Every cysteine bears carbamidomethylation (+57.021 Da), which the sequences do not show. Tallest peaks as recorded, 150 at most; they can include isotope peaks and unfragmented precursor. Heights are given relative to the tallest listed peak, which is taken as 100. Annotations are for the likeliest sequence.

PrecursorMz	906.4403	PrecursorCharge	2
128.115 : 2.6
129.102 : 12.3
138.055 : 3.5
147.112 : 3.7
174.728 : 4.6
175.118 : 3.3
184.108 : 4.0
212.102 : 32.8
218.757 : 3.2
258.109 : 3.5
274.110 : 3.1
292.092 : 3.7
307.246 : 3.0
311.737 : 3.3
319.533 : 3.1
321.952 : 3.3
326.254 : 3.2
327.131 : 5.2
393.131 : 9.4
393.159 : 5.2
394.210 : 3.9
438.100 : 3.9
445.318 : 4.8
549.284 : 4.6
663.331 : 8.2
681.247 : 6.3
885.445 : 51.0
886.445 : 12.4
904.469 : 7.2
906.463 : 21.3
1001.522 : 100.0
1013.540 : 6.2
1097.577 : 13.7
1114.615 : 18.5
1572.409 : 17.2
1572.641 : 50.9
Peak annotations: 147.112 y1, 549.284 y5, 663.331 y6, 904.469 y8, 1001.522 y9, 1114.615 y10, 212.102 b2, 129.102 y1-H2O, 1097.577 y10-NH3, 681.247 b6-NH3, 184.108 a2, 258.109 int QE, 327.131 int PND
Best hit: NPNDQELPLQNSDSLK
Match probability: 90%
Chemical formula: C75H122N22O30 | Calculated monoisotopic mass: 1810.8697 Da | Mass error: -2.0 ppm | Intensity explained: 49% | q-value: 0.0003 | Protein: Putative brefeldin A-inhibited guanine nucleotide-exchange protein (A0A3Q0KMF2) | Protein positions: 8-23 | Measured neutral mass: 1810.866 Da

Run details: The sample is from Schistosoma mansoni. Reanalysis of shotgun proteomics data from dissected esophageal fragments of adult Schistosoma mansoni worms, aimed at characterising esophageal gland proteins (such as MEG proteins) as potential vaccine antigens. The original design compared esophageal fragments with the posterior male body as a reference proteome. Recorded for this sample: material: esophageal fragment of adult worm; time: adult, 45 days after mouse infection. For digestion, trypsin was used. Spectra were acquired on Q Exactive HF.